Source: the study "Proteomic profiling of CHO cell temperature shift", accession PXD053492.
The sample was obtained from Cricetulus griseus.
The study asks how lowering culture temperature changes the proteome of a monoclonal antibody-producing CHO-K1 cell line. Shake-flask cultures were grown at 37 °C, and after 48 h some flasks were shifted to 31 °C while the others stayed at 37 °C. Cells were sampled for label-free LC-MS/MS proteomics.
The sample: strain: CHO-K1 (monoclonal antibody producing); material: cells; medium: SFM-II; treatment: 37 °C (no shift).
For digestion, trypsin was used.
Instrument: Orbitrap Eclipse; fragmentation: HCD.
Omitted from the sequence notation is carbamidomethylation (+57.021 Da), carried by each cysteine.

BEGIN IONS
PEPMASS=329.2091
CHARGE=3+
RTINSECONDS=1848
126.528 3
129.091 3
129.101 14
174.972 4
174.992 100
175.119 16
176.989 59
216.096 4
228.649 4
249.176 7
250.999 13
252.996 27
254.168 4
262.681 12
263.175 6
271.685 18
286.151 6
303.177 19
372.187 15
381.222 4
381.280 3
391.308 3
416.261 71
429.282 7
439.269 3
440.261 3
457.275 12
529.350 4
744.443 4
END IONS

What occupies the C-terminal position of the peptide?
It is arginine (R).

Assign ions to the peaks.
ion	m/z
y1 +R	175.119
y2 +Q	303.177
y3 +L	416.261
y4 +I	529.350
y6 +NT	744.443
b4	457.275
y2-NH3	286.151
b4-H2O	439.269
a4	429.282

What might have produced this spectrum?
IKNTILQR
Confidence: 0.99

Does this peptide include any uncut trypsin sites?
Yes: after K2 (1 in all).